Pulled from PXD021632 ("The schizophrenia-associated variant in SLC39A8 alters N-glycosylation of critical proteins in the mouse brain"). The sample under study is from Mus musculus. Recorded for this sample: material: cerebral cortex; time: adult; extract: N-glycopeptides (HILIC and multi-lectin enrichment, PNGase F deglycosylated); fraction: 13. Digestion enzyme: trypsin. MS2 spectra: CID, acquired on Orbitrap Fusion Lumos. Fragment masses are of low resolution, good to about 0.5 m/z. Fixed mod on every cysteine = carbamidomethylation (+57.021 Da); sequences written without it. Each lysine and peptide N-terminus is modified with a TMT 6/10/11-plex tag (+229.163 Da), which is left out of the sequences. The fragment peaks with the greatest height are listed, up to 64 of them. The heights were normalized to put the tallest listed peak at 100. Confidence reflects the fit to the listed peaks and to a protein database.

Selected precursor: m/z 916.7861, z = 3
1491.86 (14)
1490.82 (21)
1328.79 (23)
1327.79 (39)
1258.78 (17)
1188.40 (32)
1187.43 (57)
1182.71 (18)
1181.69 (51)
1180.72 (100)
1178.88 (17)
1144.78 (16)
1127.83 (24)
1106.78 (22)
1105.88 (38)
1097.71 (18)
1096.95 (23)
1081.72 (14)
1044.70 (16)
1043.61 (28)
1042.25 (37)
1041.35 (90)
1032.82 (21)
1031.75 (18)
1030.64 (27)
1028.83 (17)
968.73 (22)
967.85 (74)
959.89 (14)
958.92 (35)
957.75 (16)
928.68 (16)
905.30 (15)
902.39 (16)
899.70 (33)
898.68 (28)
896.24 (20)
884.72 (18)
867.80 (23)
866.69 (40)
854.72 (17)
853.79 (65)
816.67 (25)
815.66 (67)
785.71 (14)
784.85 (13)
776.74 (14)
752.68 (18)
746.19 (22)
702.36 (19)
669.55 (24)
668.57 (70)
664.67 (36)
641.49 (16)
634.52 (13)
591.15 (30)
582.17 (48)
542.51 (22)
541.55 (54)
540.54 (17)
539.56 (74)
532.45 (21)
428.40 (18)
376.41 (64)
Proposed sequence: N[+0.9840]CTFINTVFYNTDLFEYK
Match confidence: medium, 75%
Other contenders: NCTFIN[+0.9840]TVFYNTDLFEYK (very low, 20%)
The fragments leave the site open.
Fragment annotation, assuming the first:
376.41 → y1
539.56 → y2
540.54 → y2 iso1
664.67 → b9²⁺
668.57 → y3
669.55 → y3 iso1
746.19 → b10²⁺
784.85 → y10²⁺
815.66 → y4
816.67 → y4 iso1
853.79 → b12²⁺
866.69 → b5
867.80 → b5 iso1
928.68 → y5
958.92 → b14-H2O²⁺
967.85 → b14²⁺
1041.35 → b15²⁺
1043.61 → y6
1044.70 → y6 iso1
1081.72 → b7
1096.95 → b16-H2O²⁺
1105.88 → b16²⁺
1144.78 → y7
1180.72 → b8
1181.69 → b8 iso1
1187.43 → b17²⁺
1258.78 → y8
1327.79 → b9
1328.79 → b9 iso1
1490.82 → b10
1491.86 → b10 iso1